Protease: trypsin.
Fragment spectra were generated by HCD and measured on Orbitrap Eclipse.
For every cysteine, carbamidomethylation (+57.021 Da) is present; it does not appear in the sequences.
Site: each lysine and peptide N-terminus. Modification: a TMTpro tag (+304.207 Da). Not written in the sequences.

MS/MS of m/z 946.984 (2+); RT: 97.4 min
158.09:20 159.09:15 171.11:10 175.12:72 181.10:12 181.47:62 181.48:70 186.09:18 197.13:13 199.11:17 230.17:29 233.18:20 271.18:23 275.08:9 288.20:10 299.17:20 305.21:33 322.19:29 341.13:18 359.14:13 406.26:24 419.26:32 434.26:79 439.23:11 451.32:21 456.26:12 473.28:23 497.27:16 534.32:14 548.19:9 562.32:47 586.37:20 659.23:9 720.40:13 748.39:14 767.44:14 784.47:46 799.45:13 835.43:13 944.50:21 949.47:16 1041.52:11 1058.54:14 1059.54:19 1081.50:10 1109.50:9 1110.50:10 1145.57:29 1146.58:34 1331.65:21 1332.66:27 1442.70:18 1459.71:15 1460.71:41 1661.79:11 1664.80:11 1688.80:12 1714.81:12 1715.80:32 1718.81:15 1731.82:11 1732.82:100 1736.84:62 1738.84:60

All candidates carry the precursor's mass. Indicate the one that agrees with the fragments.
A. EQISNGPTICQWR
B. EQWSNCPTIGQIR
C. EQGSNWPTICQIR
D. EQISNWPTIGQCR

Select B (EQWSNCPTIGQIR). Matched b and y ions by option: 5 for A, 16 for B, 6 for C and 5 for D.

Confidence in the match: 0.99
Explained peaks: b(1) at 434.26, y(1) at 175.12, b(2) at 562.32, y(7) at 784.47, y(10) isotope at 1146.58, tag ion at 305.21, y(10) at 1145.57, y(11) isotope at 1332.66, a(1) at 406.26, y(2)-NH3 at 271.18, y(4) at 473.28, y(8) at 944.50, y(11) at 1331.65, y(1)-NH3 at 158.09, y(5) at 586.37, internal IGQ at 299.17, internal CPT-H2O at 341.13, y(12)-NH3 at 1442.70, b(5) at 949.47, internal PTIGQ at 497.27, imm W at 159.09, y(12) at 1459.71, a(2) at 534.32, y(7)-NH3 at 767.44, b(3) at 748.39, y(9) at 1058.54, b(4) at 835.43, a(3) at 720.40, internal CPT at 359.14, y(4)-NH3 at 456.26, y(9)-NH3 at 1041.52, b(6) isotope at 1110.50, y(2) at 288.20, a(6) at 1081.50, b(6) at 1109.50, internal WSNC at 548.19